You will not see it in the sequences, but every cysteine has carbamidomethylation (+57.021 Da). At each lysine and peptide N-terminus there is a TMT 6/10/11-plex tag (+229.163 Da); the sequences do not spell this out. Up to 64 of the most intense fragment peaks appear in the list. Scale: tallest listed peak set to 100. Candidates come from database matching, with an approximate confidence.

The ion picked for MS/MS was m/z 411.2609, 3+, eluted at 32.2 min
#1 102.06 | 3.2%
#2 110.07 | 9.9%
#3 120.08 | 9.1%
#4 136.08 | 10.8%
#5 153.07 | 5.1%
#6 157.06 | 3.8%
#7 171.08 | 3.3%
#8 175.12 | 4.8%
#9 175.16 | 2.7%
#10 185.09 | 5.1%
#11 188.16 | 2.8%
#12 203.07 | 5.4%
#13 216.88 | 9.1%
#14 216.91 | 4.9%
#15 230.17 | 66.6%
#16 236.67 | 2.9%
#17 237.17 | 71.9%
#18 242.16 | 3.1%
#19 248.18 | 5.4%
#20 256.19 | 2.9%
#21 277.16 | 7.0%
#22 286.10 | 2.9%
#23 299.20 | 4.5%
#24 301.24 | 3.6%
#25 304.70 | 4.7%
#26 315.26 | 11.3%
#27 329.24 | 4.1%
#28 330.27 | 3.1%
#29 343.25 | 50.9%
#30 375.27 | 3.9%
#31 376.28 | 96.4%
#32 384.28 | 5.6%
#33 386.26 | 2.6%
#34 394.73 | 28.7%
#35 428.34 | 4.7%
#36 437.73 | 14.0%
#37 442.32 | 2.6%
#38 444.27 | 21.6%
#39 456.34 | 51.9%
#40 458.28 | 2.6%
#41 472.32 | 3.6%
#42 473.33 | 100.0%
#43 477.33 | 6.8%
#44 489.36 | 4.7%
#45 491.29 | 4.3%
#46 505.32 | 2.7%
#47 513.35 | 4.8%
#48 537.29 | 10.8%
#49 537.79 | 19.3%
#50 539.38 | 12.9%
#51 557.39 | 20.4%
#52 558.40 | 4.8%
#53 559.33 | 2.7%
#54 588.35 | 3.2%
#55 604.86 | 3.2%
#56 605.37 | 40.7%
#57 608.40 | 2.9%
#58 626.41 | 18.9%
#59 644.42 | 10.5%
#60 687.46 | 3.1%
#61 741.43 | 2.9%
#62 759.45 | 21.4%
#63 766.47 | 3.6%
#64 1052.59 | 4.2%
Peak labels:
  376.28 y1 +K
  473.33 y2 +P
  237.17 y2²⁺
  343.25 b1 +L
  456.34 b2 +L
  557.39 b3 +T
  644.42 b4 +S
  759.45 b5 +D
  539.38 b3-H2O
  626.41 b4-H2O
  741.43 b5-H2O
  315.26 a1
  428.34 a2
  203.07 int(SD)
  230.17 whole tag
Rank 1: LLTSDPK - 99%
Modifications: only the fixed ones
Intensity explained: 63%
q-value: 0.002
Taxon: Rattus norvegicus
Neutral mass: 1230.761 Da
Residues the ladder does not order: none

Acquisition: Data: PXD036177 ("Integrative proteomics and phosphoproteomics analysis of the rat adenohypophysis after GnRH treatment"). Species of origin: Rattus norvegicus. Sample conditions: material: adenohypophysis; multiplexed conditions: negative control and GnRH (gonadorelin) treated. Protein digestion was performed with trypsin. Instrument: Q Exactive HF, HCD.